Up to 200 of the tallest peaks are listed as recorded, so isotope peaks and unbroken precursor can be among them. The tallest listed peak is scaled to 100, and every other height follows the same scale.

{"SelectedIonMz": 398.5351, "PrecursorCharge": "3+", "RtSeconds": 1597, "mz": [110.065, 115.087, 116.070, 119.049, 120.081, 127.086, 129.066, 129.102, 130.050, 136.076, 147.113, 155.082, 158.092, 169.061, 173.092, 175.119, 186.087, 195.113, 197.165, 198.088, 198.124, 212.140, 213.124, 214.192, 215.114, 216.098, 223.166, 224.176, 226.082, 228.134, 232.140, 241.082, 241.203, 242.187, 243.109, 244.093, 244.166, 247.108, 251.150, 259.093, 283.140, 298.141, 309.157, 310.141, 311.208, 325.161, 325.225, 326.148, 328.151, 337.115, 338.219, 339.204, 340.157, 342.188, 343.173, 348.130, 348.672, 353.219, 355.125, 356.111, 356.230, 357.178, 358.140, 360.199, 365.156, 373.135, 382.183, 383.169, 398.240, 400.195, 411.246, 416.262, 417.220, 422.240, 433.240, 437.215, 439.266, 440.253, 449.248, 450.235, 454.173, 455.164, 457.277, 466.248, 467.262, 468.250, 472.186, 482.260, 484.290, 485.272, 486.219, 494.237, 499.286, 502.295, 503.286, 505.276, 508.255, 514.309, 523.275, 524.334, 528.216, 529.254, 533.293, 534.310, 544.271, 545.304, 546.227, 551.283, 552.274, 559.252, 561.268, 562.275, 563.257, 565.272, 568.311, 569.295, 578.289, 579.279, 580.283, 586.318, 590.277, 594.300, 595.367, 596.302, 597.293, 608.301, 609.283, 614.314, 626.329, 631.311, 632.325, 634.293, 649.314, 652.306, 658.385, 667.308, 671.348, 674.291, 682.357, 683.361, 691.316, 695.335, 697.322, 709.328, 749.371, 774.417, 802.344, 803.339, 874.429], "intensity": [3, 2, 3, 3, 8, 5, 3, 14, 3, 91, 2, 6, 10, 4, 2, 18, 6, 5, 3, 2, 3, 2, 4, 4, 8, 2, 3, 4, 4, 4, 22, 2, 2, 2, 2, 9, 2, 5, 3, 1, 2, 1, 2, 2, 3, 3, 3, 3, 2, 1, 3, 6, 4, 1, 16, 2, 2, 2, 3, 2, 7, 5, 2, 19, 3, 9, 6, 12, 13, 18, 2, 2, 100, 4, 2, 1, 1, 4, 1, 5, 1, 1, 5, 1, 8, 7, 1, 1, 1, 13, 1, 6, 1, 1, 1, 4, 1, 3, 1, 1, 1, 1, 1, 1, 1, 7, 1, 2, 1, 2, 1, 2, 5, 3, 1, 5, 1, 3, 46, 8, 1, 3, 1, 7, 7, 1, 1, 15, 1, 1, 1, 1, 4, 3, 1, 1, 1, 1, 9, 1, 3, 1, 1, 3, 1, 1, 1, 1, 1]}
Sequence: KLNEEYGQGR
Chance of being right: 99%
Modifications: none
Calculated monoisotopic mass: 1192.5836 Da
Bonds covered: 8 of 9
Neutral mass: 1192.583 Da
Residues the ladder does not order: K1-L2
Peak identities:
- y4, 417.220
- Imm-Y, 136.076
- y5, 580.283
- y2, 232.140
- y3, 360.199
- y4-NH3, 400.195
- y1, 175.119
- y3-NH3, 343.173
- b5, 614.314
- b4, 485.272
- y1-NH3, 158.092
- int(NEE), 373.135
- int(NE), 244.093
- b4-H2O, 467.262
- y2-NH3, 215.114
- a5, 586.318
- b5-NH3, 597.293
- b5-H2O, 596.302
- b4-NH3, 468.250
- b3, 356.230
- b3-NH3, 339.204
- int(GQ), 186.087
- y5-NH3, 563.257
- a4, 457.277
- int(LNE), 357.178
- b2-H2O, 224.176
- int(LN), 228.134
- int(NE-H2O), 226.082
- a2, 214.192
- b3-H2O, 338.219
- y6-H2O, 691.316
- int(NEE-H2O), 355.125
- y6, 709.328
- b2, 242.187
- int(NE-CO), 216.098
- int(EE-H2O), 241.082
- int(GQG), 243.109
- y3-H2O, 342.188
- int(EE), 259.093
- int(LNEE), 486.219

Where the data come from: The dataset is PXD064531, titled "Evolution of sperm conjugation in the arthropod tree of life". The digest was prepared with trypsin. Tandem mass spectra were obtained on Orbitrap Fusion Lumos.